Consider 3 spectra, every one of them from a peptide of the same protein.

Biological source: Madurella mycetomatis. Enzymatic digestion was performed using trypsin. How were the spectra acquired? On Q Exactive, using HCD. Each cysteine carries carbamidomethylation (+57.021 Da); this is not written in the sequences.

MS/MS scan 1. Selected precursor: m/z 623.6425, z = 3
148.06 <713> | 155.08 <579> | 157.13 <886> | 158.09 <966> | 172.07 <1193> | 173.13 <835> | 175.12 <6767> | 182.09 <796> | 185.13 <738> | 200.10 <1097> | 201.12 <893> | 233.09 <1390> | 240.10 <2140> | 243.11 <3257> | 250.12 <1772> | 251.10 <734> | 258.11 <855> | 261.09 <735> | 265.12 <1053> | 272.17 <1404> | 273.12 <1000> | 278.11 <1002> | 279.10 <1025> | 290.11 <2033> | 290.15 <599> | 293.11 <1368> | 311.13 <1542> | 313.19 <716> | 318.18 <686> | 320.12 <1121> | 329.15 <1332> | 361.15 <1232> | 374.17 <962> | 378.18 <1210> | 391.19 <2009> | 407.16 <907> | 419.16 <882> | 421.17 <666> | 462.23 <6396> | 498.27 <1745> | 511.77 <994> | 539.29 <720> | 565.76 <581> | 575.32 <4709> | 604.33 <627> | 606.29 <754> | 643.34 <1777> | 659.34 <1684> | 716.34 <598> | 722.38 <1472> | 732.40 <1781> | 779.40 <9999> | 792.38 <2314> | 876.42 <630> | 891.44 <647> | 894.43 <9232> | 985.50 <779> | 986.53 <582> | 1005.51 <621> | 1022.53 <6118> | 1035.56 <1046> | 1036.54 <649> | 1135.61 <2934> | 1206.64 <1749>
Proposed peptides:
- AGNYEQALKDGFLATDR - 99%
What each peak is: y1 175.12, y2 290.15, y3 391.19, y4 462.23, y5 575.32, y6 722.38, y7 779.40, y8 894.43, y9 1022.53, y9(2+) 511.77, y10 1135.61, y11 1206.64, b3 243.11, y1-NH3 158.09, y2-NH3 273.12, y3-NH3 374.17, y8-H2O 876.42, y12-NH3(2+) 659.34, b11-NH3(2+) 565.76, internal AL-CO 157.13, internal GN 172.07, internal AL 185.13, internal QA 200.10, internal EQ-H2O 240.10, internal NY-CO 250.12, internal EQ 258.11, internal YE-CO 265.12, internal NY 278.11, internal YE 293.11, internal EQA-H2O 311.13, internal QAL 313.19, internal GFL 318.18, internal DGF 320.12, internal EQA 329.15, internal NYE 407.16, internal YEQ 421.17

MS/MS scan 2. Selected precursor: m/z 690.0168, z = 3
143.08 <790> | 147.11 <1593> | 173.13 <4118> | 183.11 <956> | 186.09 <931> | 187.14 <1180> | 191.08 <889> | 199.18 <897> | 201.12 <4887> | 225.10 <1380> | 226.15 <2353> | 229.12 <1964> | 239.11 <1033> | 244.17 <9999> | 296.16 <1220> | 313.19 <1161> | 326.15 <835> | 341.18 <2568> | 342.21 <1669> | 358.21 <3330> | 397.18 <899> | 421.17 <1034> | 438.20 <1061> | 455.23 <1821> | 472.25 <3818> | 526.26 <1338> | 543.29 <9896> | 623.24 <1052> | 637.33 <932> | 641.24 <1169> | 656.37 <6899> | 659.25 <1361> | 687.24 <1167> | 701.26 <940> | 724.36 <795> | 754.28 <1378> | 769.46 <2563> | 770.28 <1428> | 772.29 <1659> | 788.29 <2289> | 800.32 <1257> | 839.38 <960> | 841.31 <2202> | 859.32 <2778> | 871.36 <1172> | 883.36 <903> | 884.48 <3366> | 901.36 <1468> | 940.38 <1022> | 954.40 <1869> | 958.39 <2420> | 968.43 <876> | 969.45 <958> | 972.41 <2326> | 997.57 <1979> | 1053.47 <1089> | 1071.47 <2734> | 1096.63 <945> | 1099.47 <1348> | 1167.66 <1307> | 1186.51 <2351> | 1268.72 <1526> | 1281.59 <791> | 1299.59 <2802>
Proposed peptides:
- ISMEDSHTAVLDLLANNPK - 99%
What each peak is: y1 147.11, y2 244.17, y3 358.21, y4 472.25, y5 543.29, y6 656.37, y7 769.46, y8 884.48, y9 997.57, y10 1096.63, y11 1167.66, y12 1268.72, b2 201.12, b7 800.32, b9 972.41, b10 1071.47, b12 1299.59, y2-H2O 226.15, y3-NH3 341.18, y4-NH3 455.23, b2-H2O 183.11, b8-H2O 883.36, b9-H2O 954.40, b10-H2O 1053.47, a2 173.13, internal AN 186.09, internal SH 225.10, internal LD 229.12, internal HT 239.11, internal SHT 326.15, internal SHTA 397.18

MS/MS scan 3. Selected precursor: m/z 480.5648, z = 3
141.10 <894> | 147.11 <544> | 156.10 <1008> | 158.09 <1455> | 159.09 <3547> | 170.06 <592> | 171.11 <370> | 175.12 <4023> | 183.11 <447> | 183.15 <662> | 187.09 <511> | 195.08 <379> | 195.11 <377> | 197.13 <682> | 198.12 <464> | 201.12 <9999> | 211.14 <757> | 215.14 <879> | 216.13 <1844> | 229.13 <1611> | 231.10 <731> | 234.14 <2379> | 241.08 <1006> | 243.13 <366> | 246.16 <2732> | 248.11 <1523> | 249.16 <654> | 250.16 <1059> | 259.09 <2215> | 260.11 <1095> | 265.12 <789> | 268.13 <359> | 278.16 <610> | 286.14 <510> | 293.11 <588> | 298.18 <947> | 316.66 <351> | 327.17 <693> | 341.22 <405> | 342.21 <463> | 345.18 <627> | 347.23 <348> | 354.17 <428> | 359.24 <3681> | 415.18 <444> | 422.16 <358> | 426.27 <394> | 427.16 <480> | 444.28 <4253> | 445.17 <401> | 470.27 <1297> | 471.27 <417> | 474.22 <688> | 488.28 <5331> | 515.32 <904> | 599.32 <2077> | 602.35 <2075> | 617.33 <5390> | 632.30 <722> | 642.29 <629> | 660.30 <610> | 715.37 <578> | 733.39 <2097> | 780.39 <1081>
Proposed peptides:
- SKEEWYEEIAR - 99%
What each peak is: y1 175.12, y2 246.16, y3 359.24, y4 488.28, y5 617.33, y6 780.39, b2 216.13, b3 345.18, b4 474.22, b5 660.30, y1-NH3 158.09, y3-NH3 342.21, y4-H2O 470.27, y5-H2O 599.32, b2-H2O 198.12, b3-H2O 327.17, b5-H2O 642.29, a5 632.30, internal EI-CO 215.14, internal EE-CO 231.10, internal EE-H2O 241.08, internal EI 243.13, internal EE 259.09, internal YE-CO 265.12, internal YE 293.11, internal YEE 422.16, internal EEW-H2O 427.16, internal EEW 445.17, Imm-W 159.09
Likely also present: DIMSAPLSK [z=2] - y1 147.11, y2 234.14, y3 347.23, y4 444.28, y5 515.32, y6 602.35, y7 733.39

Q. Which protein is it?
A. Protein phosphatase 2C homolog 2 (MMYC01_210129, A0A175VP19).

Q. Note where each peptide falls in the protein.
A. ISMEDSHTAVLDLLANNPK (34-52), AGNYEQALKDGFLATDR (95-111), SKEEWYEEIAR (300-310).

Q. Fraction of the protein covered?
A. 10% of the protein: 47 of 459 residues.